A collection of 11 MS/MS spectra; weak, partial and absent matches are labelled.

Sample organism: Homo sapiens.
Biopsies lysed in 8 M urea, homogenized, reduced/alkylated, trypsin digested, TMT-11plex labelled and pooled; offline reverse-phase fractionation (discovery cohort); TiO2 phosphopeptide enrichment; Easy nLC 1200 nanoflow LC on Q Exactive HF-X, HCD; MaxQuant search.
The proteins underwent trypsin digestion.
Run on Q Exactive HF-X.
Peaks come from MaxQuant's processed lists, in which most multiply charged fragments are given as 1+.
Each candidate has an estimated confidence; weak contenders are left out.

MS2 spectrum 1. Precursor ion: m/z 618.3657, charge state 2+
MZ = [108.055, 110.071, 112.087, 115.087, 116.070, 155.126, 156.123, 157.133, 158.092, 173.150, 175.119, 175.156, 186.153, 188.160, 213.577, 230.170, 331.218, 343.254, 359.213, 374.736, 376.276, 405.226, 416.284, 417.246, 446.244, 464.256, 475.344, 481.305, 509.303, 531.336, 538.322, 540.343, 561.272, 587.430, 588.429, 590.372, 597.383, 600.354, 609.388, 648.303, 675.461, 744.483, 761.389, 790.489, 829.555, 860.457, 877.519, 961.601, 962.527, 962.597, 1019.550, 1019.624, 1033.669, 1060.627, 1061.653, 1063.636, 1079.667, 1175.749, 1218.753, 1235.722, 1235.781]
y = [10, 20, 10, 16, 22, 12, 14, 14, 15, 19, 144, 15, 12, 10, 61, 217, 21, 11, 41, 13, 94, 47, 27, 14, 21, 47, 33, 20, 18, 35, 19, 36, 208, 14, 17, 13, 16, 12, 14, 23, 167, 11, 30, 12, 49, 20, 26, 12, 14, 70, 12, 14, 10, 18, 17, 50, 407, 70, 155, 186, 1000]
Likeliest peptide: (+229.16)-ESN(+0.98)SIVK(+229.16) (99%)
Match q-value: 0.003 | Taxon: Homo sapiens
Fragment ions: {"230.170": "whole tag", "331.218": "a(1)", "359.213": "b(1)", "376.276": "y(1)", "446.244": "b(2)", "475.344": "y(2)", "561.272": "b(3)", "588.429": "y(3)", "648.303": "b(4)", "675.461": "y(4)", "761.389": "b(5)", "790.489": "y(5)", "860.457": "b(6)", "877.519": "y(6)", "1235.722": "p"}

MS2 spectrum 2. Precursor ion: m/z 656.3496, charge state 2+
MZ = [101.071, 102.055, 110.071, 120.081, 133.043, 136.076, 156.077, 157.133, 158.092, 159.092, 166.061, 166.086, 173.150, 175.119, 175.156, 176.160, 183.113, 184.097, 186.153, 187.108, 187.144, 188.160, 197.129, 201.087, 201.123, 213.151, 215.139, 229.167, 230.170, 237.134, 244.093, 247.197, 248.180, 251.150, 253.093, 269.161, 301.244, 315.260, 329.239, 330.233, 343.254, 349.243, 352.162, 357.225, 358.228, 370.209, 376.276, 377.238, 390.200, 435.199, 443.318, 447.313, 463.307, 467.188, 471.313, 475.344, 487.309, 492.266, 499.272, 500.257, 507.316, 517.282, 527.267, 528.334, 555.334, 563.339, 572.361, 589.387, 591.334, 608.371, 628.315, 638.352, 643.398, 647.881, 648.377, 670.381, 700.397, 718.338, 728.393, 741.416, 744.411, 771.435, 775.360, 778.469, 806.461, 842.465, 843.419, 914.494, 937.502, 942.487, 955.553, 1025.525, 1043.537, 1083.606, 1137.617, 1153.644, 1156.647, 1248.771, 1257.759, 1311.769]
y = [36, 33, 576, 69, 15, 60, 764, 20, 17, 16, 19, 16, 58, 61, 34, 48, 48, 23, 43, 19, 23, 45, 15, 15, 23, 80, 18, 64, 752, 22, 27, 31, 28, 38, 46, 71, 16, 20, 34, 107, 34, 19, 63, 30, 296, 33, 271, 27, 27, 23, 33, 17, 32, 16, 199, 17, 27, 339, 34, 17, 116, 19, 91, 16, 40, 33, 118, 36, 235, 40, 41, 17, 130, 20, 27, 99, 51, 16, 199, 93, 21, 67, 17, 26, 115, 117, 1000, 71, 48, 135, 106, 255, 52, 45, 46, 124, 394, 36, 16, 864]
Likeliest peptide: (+229.16)-FDVHDVTLH (99%)
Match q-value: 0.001 | Taxon: Homo sapiens
Fragment ions: {"110.071": "imm. H", "120.081": "imm. F", "156.077": "y(1)", "230.170": "whole tag", "251.150": "y(2)-18", "269.161": "y(2)", "349.243": "a(1)", "352.162": "int. DVH", "370.209": "y(3)", "377.238": "b(1)", "467.188": "int. DVHD", "492.266": "b(2)", "563.339": "a(3)", "591.334": "b(3)", "700.397": "a(4)", "728.393": "b(4)", "843.419": "b(5)", "914.494": "a(6)", "942.487": "b(6)", "1025.525": "b(7)-18", "1043.537": "b(7)"}

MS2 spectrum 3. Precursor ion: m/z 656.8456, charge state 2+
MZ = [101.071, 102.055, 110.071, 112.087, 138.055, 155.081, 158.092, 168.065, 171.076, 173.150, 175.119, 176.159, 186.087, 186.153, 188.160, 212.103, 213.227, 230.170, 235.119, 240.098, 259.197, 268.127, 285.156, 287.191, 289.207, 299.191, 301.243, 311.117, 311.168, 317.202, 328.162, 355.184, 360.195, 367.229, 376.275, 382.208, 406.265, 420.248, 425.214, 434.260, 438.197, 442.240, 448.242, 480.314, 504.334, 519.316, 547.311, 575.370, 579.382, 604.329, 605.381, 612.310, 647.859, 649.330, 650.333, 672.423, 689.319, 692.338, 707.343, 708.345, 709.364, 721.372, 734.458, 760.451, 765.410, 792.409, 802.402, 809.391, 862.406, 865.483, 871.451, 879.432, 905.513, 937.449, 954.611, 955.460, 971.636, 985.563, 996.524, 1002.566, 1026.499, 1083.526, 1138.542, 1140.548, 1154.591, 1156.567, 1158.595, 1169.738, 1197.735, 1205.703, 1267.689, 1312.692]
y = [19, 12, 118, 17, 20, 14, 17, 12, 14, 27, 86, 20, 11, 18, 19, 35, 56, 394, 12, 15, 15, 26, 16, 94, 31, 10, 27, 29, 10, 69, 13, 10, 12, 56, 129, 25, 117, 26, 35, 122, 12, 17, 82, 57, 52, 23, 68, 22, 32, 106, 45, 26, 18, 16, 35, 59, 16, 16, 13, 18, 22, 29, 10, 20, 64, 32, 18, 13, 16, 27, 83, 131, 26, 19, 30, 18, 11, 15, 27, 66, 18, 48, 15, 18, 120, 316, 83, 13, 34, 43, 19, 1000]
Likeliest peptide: (+229.16)-GFP(+15.99)GPP(+15.99)GPP(+15.99)GR (75%) / another sequence or form (25%)
Fragment ions: {"112.087": "imm. R-17", "158.092": "y(1)-17", "175.119": "y(1)", "230.170": "whole tag", "259.197": "a(1)", "268.127": "int. P(+15.99)GP", "287.191": "b(1)", "328.162": "y(3)-17", "355.184": "y(7)^2+", "406.265": "a(2)", "425.214": "y(4)-17", "434.260": "b(2)", "438.197": "int. P(+15.99)GPP(+15.99)G", "442.240": "y(4)", "519.316": "a(3)", "547.311": "b(3)", "604.329": "b(4)", "612.310": "y(6)", "692.338": "y(7)-17", "709.364": "y(7)", "862.406": "y(9)-17", "871.451": "b(7)", "879.432": "y(9)", "1026.499": "y(10)", "1312.692": "p"}

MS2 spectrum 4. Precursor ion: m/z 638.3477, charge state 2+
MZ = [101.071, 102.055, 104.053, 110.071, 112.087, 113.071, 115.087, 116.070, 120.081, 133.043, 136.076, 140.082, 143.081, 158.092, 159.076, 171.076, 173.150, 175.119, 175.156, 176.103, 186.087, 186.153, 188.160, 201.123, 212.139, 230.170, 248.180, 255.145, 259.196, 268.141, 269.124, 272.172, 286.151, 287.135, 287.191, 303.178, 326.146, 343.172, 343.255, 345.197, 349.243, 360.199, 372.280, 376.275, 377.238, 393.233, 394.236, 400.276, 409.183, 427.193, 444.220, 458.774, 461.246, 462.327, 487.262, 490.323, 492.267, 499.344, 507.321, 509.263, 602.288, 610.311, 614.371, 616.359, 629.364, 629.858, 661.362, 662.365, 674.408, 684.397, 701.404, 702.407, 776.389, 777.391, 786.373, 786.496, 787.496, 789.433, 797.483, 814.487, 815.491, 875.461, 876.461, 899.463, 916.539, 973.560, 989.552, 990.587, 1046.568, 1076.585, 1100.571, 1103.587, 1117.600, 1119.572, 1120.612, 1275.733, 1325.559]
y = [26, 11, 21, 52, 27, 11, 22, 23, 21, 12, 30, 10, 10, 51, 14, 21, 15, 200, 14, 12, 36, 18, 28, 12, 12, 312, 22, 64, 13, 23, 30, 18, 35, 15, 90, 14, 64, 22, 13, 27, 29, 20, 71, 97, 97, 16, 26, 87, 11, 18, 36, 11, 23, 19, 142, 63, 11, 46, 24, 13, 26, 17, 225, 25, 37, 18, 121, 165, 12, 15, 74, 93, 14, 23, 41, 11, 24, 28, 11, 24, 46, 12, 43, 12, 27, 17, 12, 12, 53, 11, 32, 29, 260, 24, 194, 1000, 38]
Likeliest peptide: (+229.16)-FLPSN(+0.98)GSAPR (99%)
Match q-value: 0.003 | Taxon: Homo sapiens
Fragment ions: {"112.087": "imm. R-17", "120.081": "imm. F", "158.092": "y(1)-17", "175.119": "y(1)", "230.170": "whole tag", "255.145": "y(2)-17", "272.172": "y(2)", "349.243": "a(1)", "377.238": "b(1)", "462.327": "a(2)", "487.262": "y(5)", "490.323": "b(2)", "602.288": "y(6)", "674.408": "b(4)", "786.373": "y(8)", "789.433": "b(5)", "899.463": "y(9)"}

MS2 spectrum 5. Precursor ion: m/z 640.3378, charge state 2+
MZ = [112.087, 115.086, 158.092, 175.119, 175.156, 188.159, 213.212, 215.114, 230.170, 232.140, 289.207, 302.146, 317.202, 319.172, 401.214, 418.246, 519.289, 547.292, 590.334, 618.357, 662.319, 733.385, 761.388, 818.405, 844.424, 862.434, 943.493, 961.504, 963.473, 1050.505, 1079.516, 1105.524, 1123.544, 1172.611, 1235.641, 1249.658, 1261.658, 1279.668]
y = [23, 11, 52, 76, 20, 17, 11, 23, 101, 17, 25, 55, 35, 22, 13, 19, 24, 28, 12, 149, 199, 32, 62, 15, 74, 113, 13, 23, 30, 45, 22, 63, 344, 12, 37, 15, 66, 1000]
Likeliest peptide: (+229.16)-STEDVTVSGR (99%)
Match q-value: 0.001 | Taxon: Homo sapiens
Fragment ions: {"112.087": "imm. R-17", "158.092": "y(1)-17", "175.119": "y(1)", "215.114": "y(2)-17", "230.170": "whole tag", "232.140": "y(2)", "289.207": "a(1)", "302.146": "y(3)-17", "317.202": "b(1)", "319.172": "y(3)", "401.214": "y(4)-17", "418.246": "b(2)", "519.289": "y(5)", "547.292": "b(3)", "618.357": "y(6)", "662.319": "b(4)", "733.385": "y(7)", "761.388": "b(5)", "844.424": "b(6)-18", "862.434": "b(6)", "943.493": "b(7)-18", "961.504": "b(7)", "963.473": "y(9)", "1279.668": "p"}

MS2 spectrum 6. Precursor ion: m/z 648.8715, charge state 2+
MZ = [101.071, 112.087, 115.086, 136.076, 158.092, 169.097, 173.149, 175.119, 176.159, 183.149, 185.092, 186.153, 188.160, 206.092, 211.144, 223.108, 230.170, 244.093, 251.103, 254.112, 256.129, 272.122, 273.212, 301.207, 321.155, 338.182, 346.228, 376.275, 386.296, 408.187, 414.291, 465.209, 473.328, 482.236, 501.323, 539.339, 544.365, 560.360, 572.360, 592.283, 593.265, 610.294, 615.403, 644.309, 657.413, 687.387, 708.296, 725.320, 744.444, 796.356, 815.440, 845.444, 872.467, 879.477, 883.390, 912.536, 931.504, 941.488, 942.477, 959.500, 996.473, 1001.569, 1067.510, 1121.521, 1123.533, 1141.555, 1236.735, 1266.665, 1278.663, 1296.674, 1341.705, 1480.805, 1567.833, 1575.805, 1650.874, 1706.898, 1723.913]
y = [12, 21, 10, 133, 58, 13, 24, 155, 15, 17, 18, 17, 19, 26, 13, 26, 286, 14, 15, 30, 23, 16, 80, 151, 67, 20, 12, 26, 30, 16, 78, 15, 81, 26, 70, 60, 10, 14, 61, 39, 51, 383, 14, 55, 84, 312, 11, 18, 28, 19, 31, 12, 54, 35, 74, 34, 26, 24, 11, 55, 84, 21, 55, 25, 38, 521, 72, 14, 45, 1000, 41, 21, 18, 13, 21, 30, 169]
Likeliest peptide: LPSSPASPSPK(+229.16) (90%)
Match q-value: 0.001 | Taxon: Homo sapiens
Fragment ions: {"183.149": "a(2)", "211.144": "b(2)", "230.170": "whole tag", "376.275": "y(1)", "473.328": "y(2)", "560.360": "y(3)", "657.413": "y(4)", "744.444": "y(5)", "912.536": "y(7)"}

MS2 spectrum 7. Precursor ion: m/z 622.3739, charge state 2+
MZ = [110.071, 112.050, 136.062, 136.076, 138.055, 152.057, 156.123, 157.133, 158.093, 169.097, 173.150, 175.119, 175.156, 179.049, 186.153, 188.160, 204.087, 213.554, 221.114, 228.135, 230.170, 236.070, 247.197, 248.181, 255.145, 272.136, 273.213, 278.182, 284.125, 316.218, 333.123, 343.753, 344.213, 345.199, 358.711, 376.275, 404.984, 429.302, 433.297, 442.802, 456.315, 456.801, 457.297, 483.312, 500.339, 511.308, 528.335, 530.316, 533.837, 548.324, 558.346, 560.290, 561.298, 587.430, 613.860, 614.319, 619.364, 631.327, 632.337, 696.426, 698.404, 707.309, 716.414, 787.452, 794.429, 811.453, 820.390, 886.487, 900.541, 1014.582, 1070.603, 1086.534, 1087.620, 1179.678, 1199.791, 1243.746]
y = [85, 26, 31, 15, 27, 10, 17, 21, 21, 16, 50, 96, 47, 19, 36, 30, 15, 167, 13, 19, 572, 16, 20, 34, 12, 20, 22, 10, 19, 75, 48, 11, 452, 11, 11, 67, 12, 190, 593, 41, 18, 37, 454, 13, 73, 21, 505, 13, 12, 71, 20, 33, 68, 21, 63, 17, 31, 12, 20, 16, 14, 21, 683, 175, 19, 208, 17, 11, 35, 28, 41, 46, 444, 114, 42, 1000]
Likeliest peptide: (+229.16)-NLAPADGK(+229.16) (99%)
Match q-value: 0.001 | Taxon: Homo sapiens
Fragment ions: {"169.097": "int. AP", "230.170": "whole tag", "284.125": "int. PAD", "316.218": "a(1)", "344.213": "b(1)", "358.711": "y(5)^2+", "376.275": "y(1)", "429.302": "a(2)", "433.297": "y(2)", "457.297": "b(2)", "500.339": "a(3)", "511.308": "b(3)-17", "528.335": "b(3)", "530.316": "y(3)-18", "548.324": "y(3)", "613.860": "p-17^2+", "619.364": "y(4)", "696.426": "b(5)", "698.404": "y(5)-18", "716.414": "y(5)", "787.452": "y(6)", "794.429": "b(6)-17", "811.453": "b(6)", "900.541": "y(7)", "1243.746": "p"}

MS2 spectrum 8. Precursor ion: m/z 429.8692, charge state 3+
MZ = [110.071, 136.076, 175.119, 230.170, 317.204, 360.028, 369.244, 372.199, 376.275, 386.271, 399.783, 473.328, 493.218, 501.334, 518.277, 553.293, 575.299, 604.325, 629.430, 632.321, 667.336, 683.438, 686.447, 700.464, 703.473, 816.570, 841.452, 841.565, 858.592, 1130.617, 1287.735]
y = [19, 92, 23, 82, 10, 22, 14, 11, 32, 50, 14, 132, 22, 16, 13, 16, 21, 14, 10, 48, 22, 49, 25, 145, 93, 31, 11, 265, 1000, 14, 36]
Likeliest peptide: (+229.16)-SGSGGGYGGGM(+15.99)R (90%)
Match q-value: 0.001 | Taxon: Homo sapiens
Fragment ions: {"136.076": "imm. Y", "175.119": "y(1)", "230.170": "whole tag", "317.204": "b(1)", "372.199": "y(4)-64", "493.218": "y(5)", "518.277": "b(4)", "575.299": "b(5)", "604.325": "a(6)", "632.321": "b(6)"}

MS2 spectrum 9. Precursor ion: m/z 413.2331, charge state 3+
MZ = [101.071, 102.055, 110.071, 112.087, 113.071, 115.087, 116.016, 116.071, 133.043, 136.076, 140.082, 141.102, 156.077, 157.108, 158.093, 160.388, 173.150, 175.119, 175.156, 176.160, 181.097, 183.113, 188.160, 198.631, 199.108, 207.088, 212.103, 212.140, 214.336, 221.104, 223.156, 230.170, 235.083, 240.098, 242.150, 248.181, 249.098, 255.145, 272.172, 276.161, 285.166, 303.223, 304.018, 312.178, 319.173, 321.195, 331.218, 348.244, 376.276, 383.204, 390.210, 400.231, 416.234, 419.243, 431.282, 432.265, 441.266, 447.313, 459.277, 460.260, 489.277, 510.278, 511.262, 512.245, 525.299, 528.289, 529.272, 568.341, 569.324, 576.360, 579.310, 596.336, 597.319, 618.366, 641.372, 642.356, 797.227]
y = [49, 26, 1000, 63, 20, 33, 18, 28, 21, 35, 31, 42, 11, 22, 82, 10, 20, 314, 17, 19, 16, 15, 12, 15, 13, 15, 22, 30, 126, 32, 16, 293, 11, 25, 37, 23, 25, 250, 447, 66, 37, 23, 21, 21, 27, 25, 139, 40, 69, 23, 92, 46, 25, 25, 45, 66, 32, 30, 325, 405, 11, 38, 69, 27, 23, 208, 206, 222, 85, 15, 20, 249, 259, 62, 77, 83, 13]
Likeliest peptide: (+229.16)-TQHIQ(+0.98)QPR (70%) / (+229.16)-TQHIQQ(+0.98)PR (20%)
The fragments leave the site open.
Taxon: Homo sapiens
Fragment ions, taking the likeliest candidate: {"101.071": "imm. Q", "110.071": "imm. H", "112.087": "imm. R-17", "157.108": "y(1)-18", "158.093": "y(1)-17", "175.119": "y(1)", "230.170": "whole tag", "255.145": "y(2)-17", "272.172": "y(2)", "303.223": "a(1)", "331.218": "b(1)", "383.204": "y(3)-17", "390.210": "y(6)^2+", "400.231": "y(3)", "431.282": "a(2)", "441.266": "b(2)-18", "459.277": "b(2)", "511.262": "y(4)-18", "512.245": "y(4)-17", "529.272": "y(4)", "568.341": "a(3)", "579.310": "b(3)-17", "596.336": "b(3)", "642.356": "y(5)"}

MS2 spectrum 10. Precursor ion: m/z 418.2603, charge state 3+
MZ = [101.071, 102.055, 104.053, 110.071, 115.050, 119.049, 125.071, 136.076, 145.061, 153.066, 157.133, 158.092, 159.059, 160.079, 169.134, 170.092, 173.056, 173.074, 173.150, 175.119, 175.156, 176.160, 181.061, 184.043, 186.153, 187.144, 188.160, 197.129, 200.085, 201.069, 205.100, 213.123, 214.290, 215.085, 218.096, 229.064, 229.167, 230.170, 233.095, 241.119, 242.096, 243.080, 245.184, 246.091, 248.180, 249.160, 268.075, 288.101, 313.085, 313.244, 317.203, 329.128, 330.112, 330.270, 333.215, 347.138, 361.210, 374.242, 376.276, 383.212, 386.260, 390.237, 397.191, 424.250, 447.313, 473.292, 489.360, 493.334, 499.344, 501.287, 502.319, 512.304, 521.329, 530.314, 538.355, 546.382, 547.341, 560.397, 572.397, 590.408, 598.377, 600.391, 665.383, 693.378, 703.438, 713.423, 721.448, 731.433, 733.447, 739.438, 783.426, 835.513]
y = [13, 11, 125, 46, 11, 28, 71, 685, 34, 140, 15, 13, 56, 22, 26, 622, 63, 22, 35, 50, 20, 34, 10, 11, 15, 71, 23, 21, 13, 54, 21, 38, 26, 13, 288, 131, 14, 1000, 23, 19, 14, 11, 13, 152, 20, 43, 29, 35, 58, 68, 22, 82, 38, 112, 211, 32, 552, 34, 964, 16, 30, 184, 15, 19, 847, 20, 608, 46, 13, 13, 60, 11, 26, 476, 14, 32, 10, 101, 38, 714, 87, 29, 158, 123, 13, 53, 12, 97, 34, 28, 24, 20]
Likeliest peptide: GDK(+229.16)YIAK(+229.16) (99%)
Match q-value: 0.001 | Taxon: Homo sapiens
Fragment ions: {"136.076": "imm. Y", "145.061": "a(2)", "173.056": "b(2)", "230.170": "whole tag", "376.276": "y(1)", "447.313": "y(2)", "502.319": "a(3)", "512.304": "b(3)-18", "530.314": "b(3)", "560.397": "y(3)", "598.377": "y(6)^2+", "665.383": "a(4)", "693.378": "b(4)"}

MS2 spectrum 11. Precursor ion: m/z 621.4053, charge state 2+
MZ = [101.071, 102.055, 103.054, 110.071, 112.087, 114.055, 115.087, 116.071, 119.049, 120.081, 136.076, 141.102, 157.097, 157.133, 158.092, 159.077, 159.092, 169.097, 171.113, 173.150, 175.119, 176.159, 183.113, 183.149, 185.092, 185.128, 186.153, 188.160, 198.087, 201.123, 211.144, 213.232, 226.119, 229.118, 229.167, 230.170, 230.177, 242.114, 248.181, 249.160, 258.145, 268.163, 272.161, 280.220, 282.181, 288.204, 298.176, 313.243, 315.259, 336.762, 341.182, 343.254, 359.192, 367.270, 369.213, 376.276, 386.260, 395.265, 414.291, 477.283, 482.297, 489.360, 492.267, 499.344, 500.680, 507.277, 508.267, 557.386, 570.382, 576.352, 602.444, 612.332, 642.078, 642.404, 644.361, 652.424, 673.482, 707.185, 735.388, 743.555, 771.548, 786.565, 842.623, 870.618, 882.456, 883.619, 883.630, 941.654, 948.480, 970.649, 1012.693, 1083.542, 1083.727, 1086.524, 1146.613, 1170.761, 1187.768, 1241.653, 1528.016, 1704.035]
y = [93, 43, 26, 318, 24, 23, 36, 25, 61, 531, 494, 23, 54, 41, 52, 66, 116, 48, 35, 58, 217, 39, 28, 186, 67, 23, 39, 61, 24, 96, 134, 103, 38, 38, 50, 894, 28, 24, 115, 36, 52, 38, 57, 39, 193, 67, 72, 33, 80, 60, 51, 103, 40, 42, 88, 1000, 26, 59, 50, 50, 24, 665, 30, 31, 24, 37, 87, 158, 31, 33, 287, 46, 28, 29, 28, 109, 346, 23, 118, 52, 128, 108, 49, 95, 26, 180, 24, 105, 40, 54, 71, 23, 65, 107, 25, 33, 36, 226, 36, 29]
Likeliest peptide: TGISPLALIK(+229.16) (99%)
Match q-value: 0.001 | Taxon: Homo sapiens
Fragment ions: {"159.077": "b(2)", "230.170": "whole tag", "258.145": "int. GIS", "272.161": "b(3)", "282.181": "int. PLA", "298.176": "int. ISP", "341.182": "b(4)-18", "359.192": "b(4)", "369.213": "int. SPLA", "376.276": "y(1)", "395.265": "int. PLAL", "489.360": "y(2)", "602.444": "y(3)", "673.482": "y(4)", "786.565": "y(5)", "883.619": "y(6)", "970.649": "y(7)", "1083.727": "y(8)"}